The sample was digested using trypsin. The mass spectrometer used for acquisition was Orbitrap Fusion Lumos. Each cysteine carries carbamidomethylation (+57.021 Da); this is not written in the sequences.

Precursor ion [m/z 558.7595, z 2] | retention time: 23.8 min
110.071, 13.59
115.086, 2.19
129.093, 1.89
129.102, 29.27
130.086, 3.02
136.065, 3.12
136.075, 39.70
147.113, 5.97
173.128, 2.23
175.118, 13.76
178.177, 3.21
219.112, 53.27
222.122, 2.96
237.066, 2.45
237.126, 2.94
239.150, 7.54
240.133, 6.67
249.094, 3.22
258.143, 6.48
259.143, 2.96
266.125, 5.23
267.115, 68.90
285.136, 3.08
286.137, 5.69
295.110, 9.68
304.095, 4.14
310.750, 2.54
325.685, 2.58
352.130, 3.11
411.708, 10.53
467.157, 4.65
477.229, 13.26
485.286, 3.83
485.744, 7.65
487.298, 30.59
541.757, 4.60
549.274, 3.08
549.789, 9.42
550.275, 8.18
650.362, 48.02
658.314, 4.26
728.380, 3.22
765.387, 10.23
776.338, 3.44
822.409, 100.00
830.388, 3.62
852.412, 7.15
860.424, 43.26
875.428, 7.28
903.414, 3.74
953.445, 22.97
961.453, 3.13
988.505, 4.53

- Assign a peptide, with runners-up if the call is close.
  YMGDYPSKR
Confidence: secure, 99%

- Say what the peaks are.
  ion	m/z
imm Y	136.075
y(1)	175.118
a(2)	267.115
b(2)	295.110
internal MGD	304.095
y(5)++	325.685
b(3)	352.130
y(7)++	411.708
b(4)	467.157
y(8)++	477.229
y(4)	487.298
y(5)	650.362
y(6)	765.387
y(7)	822.409
y(8)	953.445

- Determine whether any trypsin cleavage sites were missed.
  The enzyme failed to cut after K8, giving a count of 1.

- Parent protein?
  Unconventional myosin-VIIa (MYO7A, Q13402), residues 1780 to 1788.

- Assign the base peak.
  The peak at m/z 822.409 is the ion y(7), which here means the last 7 residues (GDYPSKR), charge 1+.

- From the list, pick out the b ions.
  b2, b3 and b4.